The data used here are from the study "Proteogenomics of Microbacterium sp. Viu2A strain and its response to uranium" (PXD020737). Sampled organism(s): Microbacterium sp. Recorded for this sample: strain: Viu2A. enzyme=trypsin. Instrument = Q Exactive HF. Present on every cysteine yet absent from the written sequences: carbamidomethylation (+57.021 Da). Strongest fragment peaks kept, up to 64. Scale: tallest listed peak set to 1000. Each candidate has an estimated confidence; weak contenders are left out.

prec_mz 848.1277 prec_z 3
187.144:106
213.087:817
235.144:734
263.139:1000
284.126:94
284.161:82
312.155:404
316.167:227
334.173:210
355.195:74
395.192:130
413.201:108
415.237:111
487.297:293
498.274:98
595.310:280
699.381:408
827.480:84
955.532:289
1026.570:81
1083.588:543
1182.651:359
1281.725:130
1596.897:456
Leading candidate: VYAPDVTSLPFAVVGAGAKPDAAAVR
Chance of being right: 90%
Alternative assignments: none
Chemical formula: C116H184N30O34 | Theoretical neutral mass: 2541.3591 Da | Matched intensity: 89% | Backbone bonds with an ion: 11 of 25 | Measured neutral mass: 2541.361 Da
Labelled peaks:
- y(5), 487.297
- y(7), 699.381
- y(8), 827.480
- y(10), 955.532
- y(11), 1026.570
- y(12), 1083.588
- y(13), 1182.651
- y(14), 1281.725
- y(17), 1596.897
- b(2), 263.139
- b(3), 334.173
- b(3)-H2O, 316.167
- a(2), 235.144
- int(PD), 213.087
- int(APD), 284.126
- int(PDV), 312.155
- int(PDVT), 413.201
- int(PFAV), 415.237